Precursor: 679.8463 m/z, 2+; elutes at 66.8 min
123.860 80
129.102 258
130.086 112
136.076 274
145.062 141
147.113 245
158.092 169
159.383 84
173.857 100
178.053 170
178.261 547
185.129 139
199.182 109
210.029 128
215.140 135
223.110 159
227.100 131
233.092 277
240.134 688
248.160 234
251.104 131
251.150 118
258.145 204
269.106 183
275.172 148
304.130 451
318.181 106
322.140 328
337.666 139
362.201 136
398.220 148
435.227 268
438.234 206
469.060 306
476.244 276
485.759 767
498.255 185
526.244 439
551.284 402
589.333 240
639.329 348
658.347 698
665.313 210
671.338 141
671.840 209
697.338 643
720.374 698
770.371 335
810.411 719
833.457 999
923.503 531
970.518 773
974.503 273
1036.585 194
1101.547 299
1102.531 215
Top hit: [Carbamyl]-TIMHLMINNTK (90%)
Modifications: carbamylation on the N-terminus; Theoretical neutral mass: 1357.6846 Da; Error: -4.8 ppm; Share of listed intensity explained: 50%; Backbone bonds with an ion: 10 of 10
Labelled peaks: y1+ at 147.113; y2+ at 248.160; y3+ at 362.201; y4+ at 476.244; y5+ at 589.333; y6+ at 720.374; y7+ at 833.457; y8+ at 970.518; y8++ at 485.759; y9+ at 1101.547; y9++ at 551.284; b1+ at 145.062; b2+ at 258.145; b4+ at 526.244; b5+ at 639.329; b6+ at 770.371; y1-H2O+ at 129.102; y1-NH3+ at 130.086; b2-H2O+ at 240.134; parent-NH3++ at 671.338; int HL at 251.150; int MH at 269.106; parent-NH3++ isotope at 671.840

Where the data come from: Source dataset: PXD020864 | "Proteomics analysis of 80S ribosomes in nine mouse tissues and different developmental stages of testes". The analysed material came from Mus musculus. The sample: material: brain; time: adult; extract: 80S ribosome (monosome) proteins. Proteolysis was carried out with trypsin. The measurements used Orbitrap Fusion Lumos as the mass spectrometer and HCD for fragmentation.